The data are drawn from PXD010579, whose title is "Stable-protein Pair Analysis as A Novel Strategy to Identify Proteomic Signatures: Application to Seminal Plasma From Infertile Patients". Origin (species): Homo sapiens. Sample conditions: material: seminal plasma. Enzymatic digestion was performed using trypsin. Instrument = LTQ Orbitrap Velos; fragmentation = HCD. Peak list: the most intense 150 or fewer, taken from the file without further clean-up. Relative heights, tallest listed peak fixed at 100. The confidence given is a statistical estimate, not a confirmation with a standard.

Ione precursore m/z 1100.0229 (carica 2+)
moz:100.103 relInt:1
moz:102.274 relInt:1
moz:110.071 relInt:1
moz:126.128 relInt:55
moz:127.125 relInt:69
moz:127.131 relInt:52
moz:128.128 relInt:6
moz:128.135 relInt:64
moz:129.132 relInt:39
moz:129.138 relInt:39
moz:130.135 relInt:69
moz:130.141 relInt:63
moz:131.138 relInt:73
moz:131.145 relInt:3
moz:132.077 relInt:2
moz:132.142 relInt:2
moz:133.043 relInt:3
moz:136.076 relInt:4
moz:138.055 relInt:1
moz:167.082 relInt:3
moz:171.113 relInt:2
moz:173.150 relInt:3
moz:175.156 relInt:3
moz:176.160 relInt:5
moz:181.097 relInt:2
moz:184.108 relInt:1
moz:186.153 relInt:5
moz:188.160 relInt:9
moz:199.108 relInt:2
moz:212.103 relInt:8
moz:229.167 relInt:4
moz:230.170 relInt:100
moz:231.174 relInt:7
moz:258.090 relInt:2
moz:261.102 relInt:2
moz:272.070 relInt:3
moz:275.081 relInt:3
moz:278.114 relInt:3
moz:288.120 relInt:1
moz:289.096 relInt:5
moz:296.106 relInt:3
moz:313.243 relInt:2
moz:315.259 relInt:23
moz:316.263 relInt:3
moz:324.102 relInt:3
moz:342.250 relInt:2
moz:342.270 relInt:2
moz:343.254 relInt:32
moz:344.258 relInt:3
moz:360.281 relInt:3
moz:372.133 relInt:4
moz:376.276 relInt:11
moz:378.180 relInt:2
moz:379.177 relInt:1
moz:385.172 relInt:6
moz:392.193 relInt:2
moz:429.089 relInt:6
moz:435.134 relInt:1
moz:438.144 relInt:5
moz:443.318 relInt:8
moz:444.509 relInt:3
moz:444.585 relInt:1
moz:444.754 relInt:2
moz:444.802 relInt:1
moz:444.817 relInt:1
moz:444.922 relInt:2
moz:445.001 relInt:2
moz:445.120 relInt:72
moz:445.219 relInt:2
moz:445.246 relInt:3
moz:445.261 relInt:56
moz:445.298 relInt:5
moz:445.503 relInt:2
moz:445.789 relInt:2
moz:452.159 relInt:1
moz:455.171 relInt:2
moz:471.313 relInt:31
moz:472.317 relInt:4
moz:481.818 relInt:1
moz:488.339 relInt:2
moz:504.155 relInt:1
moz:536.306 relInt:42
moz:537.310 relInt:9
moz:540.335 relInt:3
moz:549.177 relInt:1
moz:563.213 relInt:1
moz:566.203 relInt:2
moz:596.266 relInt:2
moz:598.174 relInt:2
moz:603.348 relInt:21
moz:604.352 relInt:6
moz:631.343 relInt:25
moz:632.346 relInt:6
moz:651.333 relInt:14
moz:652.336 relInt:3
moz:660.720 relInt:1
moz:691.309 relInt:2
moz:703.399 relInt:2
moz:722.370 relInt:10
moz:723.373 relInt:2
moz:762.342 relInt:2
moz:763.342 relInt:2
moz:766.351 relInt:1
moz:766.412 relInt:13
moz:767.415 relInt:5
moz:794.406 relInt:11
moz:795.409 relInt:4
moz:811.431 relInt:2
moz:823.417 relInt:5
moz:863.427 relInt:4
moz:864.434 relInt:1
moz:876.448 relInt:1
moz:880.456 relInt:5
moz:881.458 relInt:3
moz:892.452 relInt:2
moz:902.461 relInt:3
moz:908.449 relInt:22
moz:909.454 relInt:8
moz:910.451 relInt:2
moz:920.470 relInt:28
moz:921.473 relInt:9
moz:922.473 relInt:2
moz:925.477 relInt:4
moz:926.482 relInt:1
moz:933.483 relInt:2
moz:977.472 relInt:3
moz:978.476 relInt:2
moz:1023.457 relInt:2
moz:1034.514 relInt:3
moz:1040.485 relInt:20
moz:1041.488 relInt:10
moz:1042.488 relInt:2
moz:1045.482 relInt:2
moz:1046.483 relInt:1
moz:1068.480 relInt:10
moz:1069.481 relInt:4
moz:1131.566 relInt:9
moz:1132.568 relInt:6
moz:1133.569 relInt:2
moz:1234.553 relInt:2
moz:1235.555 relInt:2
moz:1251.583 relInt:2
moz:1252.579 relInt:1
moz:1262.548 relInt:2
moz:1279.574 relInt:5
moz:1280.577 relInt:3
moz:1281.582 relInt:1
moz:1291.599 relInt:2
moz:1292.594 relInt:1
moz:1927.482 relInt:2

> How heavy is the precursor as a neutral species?
Mass (neutral) 2198.031 Da, computed as (m/z − 1.00728) × 2.

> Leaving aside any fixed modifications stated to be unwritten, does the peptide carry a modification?
Yes, the peptide bears a TMT 6/10/11-plex tag on the N-terminus, carbamidomethylation on C3, carbamidomethylation on C6, carbamidomethylation on C13 and a TMT 6/10/11-plex tag on K14.

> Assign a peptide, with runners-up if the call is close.
[TMT6plex]-LQC[Carbamidomethyl]YNC[Carbamidomethyl]PNPTADC[Carbamidomethyl]K[TMT6plex]
Confidence: confident, 99%

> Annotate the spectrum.
reporter ion 126.128, reporter ion 127.125, reporter ion 127.131, reporter ion 128.128, reporter ion 128.135, reporter ion 129.132, reporter ion 129.138, reporter ion 130.135, reporter ion 130.141, reporter ion 131.138, reporter ion 131.145, reporter ion 13C 132.142, immonium C(cam) 133.043, immonium Y 136.076, internal PT-CO 171.113, internal PT-H2O 181.097, internal PN-CO 184.108, internal PT 199.108, internal PN 212.103, whole tag 230.170, whole tag 13C 231.174, internal C[Carbamidomethyl]P 258.090, internal QC[Carbamidomethyl]-CO 261.102, internal NC[Carbamidomethyl] 275.081, internal YN 278.114, internal TAD 288.120, internal QC[Carbamidomethyl] 289.096, internal C[Carbamidomethyl]Y-CO 296.106, a1+ 315.259, a1+ 13C 316.263, internal C[Carbamidomethyl]Y 324.102, b1+ 343.254, b1+ 13C 344.258, internal NC[Carbamidomethyl]P 372.133, y1+ 376.276, internal PTAD 385.172, internal C[Carbamidomethyl]YN 438.144, a2+ 443.318, internal QC[Carbamidomethyl]Y 452.159, b2+ 471.313, b2+ 13C 472.317, y2+ 536.306, y2+ 13C 537.310, internal QC[Carbamidomethyl]YN 566.203, internal PNPTAD 596.266, internal C[Carbamidomethyl]YNC[Carbamidomethyl] 598.174, a3+ 603.348, a3+ 13C 604.352, b3+ 631.343, b3+ 13C 632.346, y3+ 651.333, y3+ 13C 652.336, y4+ 722.370, y4+ 13C 723.373, a4+ 766.412, a4+ 13C 767.415, b4+ 794.406, b4+ 13C 795.409, y5+ 823.417, a5+ 880.456, a5+ 13C 881.458, y6-H2O+ 902.461, b5+ 908.449, b5+ 13C 909.454, b5+ 13C2 910.451, y6+ 920.470, y6+ 13C 921.473, y6+ 13C2 922.473, y7+ 1034.514, a6+ 1040.485, a6+ 13C 1041.488, a6+ 13C2 1042.488, b6+ 1068.480, b6+ 13C 1069.481, y8+ 1131.566, y8+ 13C 1132.568, y8+ 13C2 1133.569, a8+ 1251.583, a8+ 13C 1252.579, b8-NH3+ 1262.548, b8+ 1279.574, b8+ 13C 1280.577, b8+ 13C2 1281.582, y9+ 1291.599, y9+ 13C 1292.594